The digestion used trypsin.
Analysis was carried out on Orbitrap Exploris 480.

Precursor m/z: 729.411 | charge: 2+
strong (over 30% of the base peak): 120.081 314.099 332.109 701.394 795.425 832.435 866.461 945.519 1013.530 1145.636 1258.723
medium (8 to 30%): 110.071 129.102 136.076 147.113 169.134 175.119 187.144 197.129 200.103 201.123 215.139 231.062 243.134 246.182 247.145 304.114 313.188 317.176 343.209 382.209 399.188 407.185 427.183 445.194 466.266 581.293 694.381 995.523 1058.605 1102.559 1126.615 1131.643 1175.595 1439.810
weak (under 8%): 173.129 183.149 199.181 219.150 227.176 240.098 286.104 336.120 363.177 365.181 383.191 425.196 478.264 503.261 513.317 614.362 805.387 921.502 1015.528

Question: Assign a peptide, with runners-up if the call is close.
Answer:
1. QALSLLMSTIAGPR | confident, 99%

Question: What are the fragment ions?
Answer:
- y1, 175.119
- b2, 200.103
- b3, 313.188
- b4-H2O, 382.209
- b4-NH3, 383.191
- y5, 513.317
- y6, 614.362
- y7, 701.394
- y8, 832.435
- y11, 1145.636
- y12, 1258.723
Likely co-fragmented peptide: DDTLFATIDGYVK, 2+, precursor 729.36. Ions: y1 147.113, b2 231.062, y2 246.182, b3 332.109, b4 445.194, y4 466.266, y5 581.293, y6 694.381, y7 795.425, y8 866.461, y9 1013.530, y10 1126.615